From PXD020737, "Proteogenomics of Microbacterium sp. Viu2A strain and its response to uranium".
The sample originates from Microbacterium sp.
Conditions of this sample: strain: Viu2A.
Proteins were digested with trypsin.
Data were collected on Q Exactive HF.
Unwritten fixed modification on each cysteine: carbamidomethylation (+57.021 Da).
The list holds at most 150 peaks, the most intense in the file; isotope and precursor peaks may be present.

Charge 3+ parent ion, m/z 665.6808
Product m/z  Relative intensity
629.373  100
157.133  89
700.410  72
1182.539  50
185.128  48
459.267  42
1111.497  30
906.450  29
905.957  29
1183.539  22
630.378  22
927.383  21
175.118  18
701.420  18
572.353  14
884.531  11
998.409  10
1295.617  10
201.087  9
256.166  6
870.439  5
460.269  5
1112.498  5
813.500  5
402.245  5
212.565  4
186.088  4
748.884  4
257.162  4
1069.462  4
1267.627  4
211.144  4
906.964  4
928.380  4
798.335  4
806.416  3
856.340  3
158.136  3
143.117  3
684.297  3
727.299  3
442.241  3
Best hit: ALAENPRDEDALAGLGQVR
Probability: 99%
Modifications: none | Formula: C83H139N27O30 | Monoisotopic mass: 1994.0181 Da | Mass error: +1.2 ppm | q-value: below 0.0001
Peaks accounted for: 629.373 -> y6 | 157.133 -> a2 | 700.410 -> y7 | 1182.539 -> b11 | 185.128 -> b2 | 459.267 -> y4 | 1111.497 -> b10 | 905.957 -> y17^2 | 1183.539 -> b11 isotope | 630.378 -> y6 isotope | 175.118 -> y1 | 572.353 -> y5 | 884.531 -> y9 | 1295.617 -> b12 | 201.087 -> AE internal | 256.166 -> b3 | 870.439 -> y16^2 | 460.269 -> y4 isotope | 1112.498 -> b10 isotope | 813.500 -> y8 | 402.245 -> y3 | 186.088 -> GQ internal | 257.162 -> y2-NH3 | 1267.627 -> a12 | 158.136 -> a2 isotope | 684.297 -> PRDEDA internal | 442.241 -> y4-NH3